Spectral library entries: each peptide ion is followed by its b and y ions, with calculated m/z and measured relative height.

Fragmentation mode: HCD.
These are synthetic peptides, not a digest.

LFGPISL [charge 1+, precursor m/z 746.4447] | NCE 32
219.134 | 30 (y(2))
261.160 | 18 (b(2))
318.181 | 26 (b(3))
332.218 | 7 (y(3))
415.234 | 47 (b(4))
429.271 | 100 (y(4))
486.292 | 86 (y(5))
528.318 | 28 (b(5))
615.350 | 14 (b(6))
633.361 | 15 (y(6))

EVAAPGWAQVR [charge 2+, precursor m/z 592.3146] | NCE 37
175.119 | 27 (y(1))
229.118 | 19 (b(2))
274.187 | 2 (y(2))
300.155 | 15 (b(3))
402.246 | 3 (y(3))
407.222 | 17 (y(7)++)
473.283 | 13 (y(4))
659.362 | 9 (y(5))
716.384 | 28 (y(6))
813.437 | 100 (y(7))
884.474 | 13 (y(8))
955.511 | 25 (y(9))

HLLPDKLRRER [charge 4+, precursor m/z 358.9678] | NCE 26
175.119 | 17 (y(1))
251.150 | 17 (b(2))
286.519 | 100 (y(6)+++)
357.212 | 26 (y(8)+++)
364.234 | 11 (b(3))
365.228 | 6 (y(5)++)
394.907 | 20 (y(9)+++)
429.275 | 6 (y(6)++)
432.602 | 6 (y(10)+++)
486.789 | 6 (y(7)++)
535.315 | 49 (y(8)++)
576.314 | 17 (b(5))
591.857 | 6 (y(9)++)

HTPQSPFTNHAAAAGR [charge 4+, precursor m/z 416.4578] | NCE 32
175.119 | 34 (y(1))
232.140 | 5 (y(2))
232.616 | 14 (b(4)++)
239.114 | 100 (b(2))
276.132 | 5 (b(5)++)
303.178 | 13 (y(3))
327.178 | 38 (y(7)++)
371.525 | 9 (y(11)+++)
374.215 | 24 (y(4))
384.199 | 17 (y(8)++)
434.723 | 30 (y(9)++)
445.252 | 77 (y(5))
464.225 | 46 (b(4))
508.257 | 48 (y(10)++)
509.255 | 10 (y(15)+++)
516.289 | 74 (y(6))
551.257 | 10 (b(5))
556.783 | 46 (y(11)++)
600.299 | 16 (y(12)++)
653.348 | 30 (y(7))
767.391 | 19 (y(8))
868.438 | 15 (y(9))
1015.507 | 8 (y(10))

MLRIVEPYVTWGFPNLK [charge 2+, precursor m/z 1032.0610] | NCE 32
147.113 | 6 (y(1))
245.132 | 1 (b(2))
260.197 | 12 (y(2))
374.240 | 5 (y(3))
401.233 | 7 (b(3))
471.293 | 100 (y(4))
514.317 | 2 (b(4))
551.310 | 3 (b(9)++)
601.834 | 4 (b(10)++)
613.385 | 8 (b(5))
618.361 | 11 (y(5))
675.382 | 22 (y(6))
723.384 | 6 (b(12)++)
742.428 | 39 (b(6))
796.918 | 1 (b(13)++)
845.445 | 3 (b(14)++)
861.462 | 12 (y(7))
909.999 | 1 (y(15)++)
959.008 | 5 (b(16)++)
962.509 | 14 (y(8))
1002.544 | 8 (b(8))
1061.578 | 3 (y(9))
1101.613 | 23 (b(9))
1202.660 | 16 (b(10))
1321.694 | 15 (y(11))
1388.740 | 10 (b(11))
1445.761 | 11 (b(12))
1450.737 | 3 (y(12))
1592.829 | 29 (b(13))

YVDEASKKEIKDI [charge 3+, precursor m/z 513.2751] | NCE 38
132.102 | 23 (y(1))
247.129 | 55 (y(2))
263.139 | 48 (b(2))
373.226 | 3 (y(6)++)
375.224 | 78 (y(3))
378.166 | 12 (b(3))
480.790 | 18 (y(8)++)
488.308 | 20 (y(4))
516.308 | 38 (y(9)++)
580.830 | 28 (y(10)++)
582.301 | 33 (b(10)++)
617.350 | 10 (y(5))
638.343 | 100 (y(11)++)
646.348 | 2 (b(11)++)
687.877 | 33 (y(12)++)
745.445 | 27 (y(6))
873.540 | 12 (y(7))
960.572 | 18 (y(8))
1031.609 | 17 (y(9))
1160.652 | 4 (y(10))
1163.594 | 3 (b(10))
1275.679 | 2 (y(11))

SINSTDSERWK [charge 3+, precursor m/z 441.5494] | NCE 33
147.113 | 76 (y(1))
201.123 | 42 (b(2))
333.192 | 15 (y(2))
353.188 | 23 (y(5)++)
410.701 | 10 (y(6)++)
461.225 | 28 (y(7)++)
489.293 | 23 (y(3))
495.728 | 12 (b(9)++)
504.741 | 52 (y(8)++)
561.762 | 33 (y(9)++)
618.336 | 16 (y(4))
705.368 | 98 (y(5))
820.395 | 100 (y(6))
921.442 | 80 (y(7))
1008.474 | 17 (y(8))

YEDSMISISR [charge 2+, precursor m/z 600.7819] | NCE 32
175.119 | 5 (y(1))
262.151 | 6 (y(2))
293.113 | 24 (b(2))
375.235 | 5 (y(3))
408.140 | 7 (b(3))
462.267 | 37 (y(4))
495.172 | 3 (b(4))
575.351 | 34 (y(5))
706.392 | 16 (y(6))
793.424 | 33 (y(7))
908.451 | 100 (y(8))
1037.493 | 27 (y(9))

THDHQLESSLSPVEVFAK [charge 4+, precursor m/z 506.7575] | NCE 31
147.113 | 42 (y(1))
183.113 | 9 (y(3)++)
218.150 | 29 (y(2))
239.114 | 12 (b(2))
310.133 | 13 (b(5)++)
365.218 | 39 (y(3))
366.675 | 19 (b(6)++)
395.229 | 100 (y(7)++)
412.527 | 5 (b(11)+++)
431.196 | 58 (b(7)++)
464.287 | 28 (y(4))
474.712 | 27 (b(8)++)
491.200 | 9 (b(4))
518.228 | 44 (b(9)++)
574.770 | 18 (b(10)++)
582.319 | 7 (y(11)++)
593.329 | 91 (y(5))
618.286 | 23 (b(11)++)
646.840 | 12 (y(12)++)
692.398 | 45 (y(6))
703.382 | 10 (y(13)++)
732.342 | 12 (b(6))
789.451 | 59 (y(7))
861.385 | 15 (b(7))
876.483 | 9 (y(8))
1035.449 | 7 (b(9))

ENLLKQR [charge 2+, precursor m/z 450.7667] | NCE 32
175.119 | 22 (y(1))
244.093 | 47 (b(2))
272.682 | 6 (y(4)++)
303.178 | 40 (y(2))
329.224 | 13 (y(5)++)
357.177 | 14 (b(3))
386.245 | 18 (y(6)++)
431.272 | 95 (y(3))
544.357 | 100 (y(4))
657.441 | 43 (y(5))
771.484 | 8 (y(6))

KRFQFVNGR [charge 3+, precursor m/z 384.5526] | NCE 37
175.119 | 87 (y(1))
216.640 | 14 (b(3)++)
232.140 | 18 (y(2))
285.203 | 7 (b(2))
346.183 | 100 (y(3))
432.272 | 11 (b(3))
445.252 | 45 (y(4))
512.278 | 7 (y(8)++)
560.330 | 11 (b(4))
592.320 | 17 (y(5))
707.399 | 5 (b(5))
720.379 | 3 (y(6))

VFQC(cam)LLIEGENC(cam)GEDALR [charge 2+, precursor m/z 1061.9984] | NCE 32
175.119 | 13 (y(1))
247.144 | 11 (b(2))
288.203 | 6 (y(2))
359.240 | 34 (y(3))
375.203 | 19 (b(3))
474.267 | 9 (y(4))
535.233 | 12 (b(4))
603.310 | 8 (y(5))
648.317 | 15 (b(5))
660.331 | 10 (y(6))
761.401 | 15 (b(6))
820.362 | 8 (y(7))
874.486 | 4 (b(7))
934.405 | 27 (y(8))
1063.447 | 12 (y(9))
1120.469 | 98 (y(10))
1249.511 | 100 (y(11))
1362.595 | 82 (y(12))
1475.679 | 48 (y(13))
1588.764 | 15 (y(14))
1748.794 | 12 (y(15))

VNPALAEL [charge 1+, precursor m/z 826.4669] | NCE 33
214.119 | 84 (b(2))
261.145 | 6 (y(2))
311.171 | 40 (b(3))
332.182 | 6 (y(3))
382.208 | 100 (b(4))
445.266 | 10 (y(4))
495.293 | 40 (b(5))
566.330 | 30 (b(6))
613.356 | 79 (y(6))
695.372 | 12 (b(7))